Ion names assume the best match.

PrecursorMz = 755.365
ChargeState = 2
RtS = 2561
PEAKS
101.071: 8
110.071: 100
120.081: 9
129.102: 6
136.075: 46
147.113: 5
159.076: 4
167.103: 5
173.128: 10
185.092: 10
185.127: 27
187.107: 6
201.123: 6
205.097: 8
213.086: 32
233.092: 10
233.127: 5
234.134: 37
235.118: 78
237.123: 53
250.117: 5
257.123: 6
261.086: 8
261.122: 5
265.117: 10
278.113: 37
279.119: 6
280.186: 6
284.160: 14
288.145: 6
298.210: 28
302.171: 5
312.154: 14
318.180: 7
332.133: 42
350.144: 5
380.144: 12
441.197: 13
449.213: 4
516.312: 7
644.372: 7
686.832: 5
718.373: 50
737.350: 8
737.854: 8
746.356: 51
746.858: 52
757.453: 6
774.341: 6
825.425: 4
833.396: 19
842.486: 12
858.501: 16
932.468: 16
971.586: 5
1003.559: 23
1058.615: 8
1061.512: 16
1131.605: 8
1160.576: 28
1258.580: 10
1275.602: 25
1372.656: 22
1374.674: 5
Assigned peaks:
185.127  y1 +R(+10)
298.210  y2 +L
718.373  y6
833.396  y7 +D
932.468  y8 +V
1061.512  y9 +E
1160.576  y10 +V
1275.602  y11 +D
1372.656  y12 +P
686.832  y12^2
235.118  b2 +HP
350.144  b3 +D
449.213  b4 +V
1258.580  y11-17
332.133  b3-18
774.341  b7-18
746.356  precursor-18^2
185.092  PD-28 internal
205.097  GF internal
213.086  PD internal
312.154  PDV internal
441.197  PDVE internal
110.071  imm H
120.081  imm F
746.858  precursor-18^2 isotope
Potential peptides:
* HPDVEVDGFSELR(+10) | 99%
Molecular formula: C59[13C]6H98N14[15N]4O23
Theoretical neutral mass: 1508.7135 Da
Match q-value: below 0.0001
Protein: Poly [ADP-ribose] polymerase 1 (PARP1, P09874)

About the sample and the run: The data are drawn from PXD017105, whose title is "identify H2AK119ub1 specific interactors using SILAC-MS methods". Biological source: Homo sapiens. The sample: strain: HEK293T; material: nuclear extract pull-down; extract: mononucleosome pull-down, in-gel digest; bait: H2AK119ub1 mononucleosome and unmodified H2A mononucleosome mixed. Enzyme used for proteolysis: trypsin. Setup: Q Exactive, HCD.